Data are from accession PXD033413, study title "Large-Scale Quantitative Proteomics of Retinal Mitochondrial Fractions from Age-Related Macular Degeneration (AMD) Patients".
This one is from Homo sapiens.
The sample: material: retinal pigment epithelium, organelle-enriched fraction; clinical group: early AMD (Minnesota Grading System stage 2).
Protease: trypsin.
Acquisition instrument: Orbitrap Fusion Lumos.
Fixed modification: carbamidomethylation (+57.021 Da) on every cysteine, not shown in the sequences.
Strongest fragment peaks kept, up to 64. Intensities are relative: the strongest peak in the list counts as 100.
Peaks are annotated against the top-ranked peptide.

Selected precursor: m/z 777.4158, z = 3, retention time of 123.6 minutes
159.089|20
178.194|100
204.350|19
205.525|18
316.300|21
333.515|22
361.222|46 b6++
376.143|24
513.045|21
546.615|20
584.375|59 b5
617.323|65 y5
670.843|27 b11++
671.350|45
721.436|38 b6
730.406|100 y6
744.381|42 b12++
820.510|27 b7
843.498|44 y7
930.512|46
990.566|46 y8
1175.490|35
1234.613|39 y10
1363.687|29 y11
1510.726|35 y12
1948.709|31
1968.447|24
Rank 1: KTQLLHVFEEDFILNNLEK, high, 99%
PTMs: none
Formula: C107H168N26O32
Intensity explained: 57%
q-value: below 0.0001
Protein: DmX-like protein 1 (DMXL1, Q9Y485)
Residues: 826-844
Species: Homo sapiens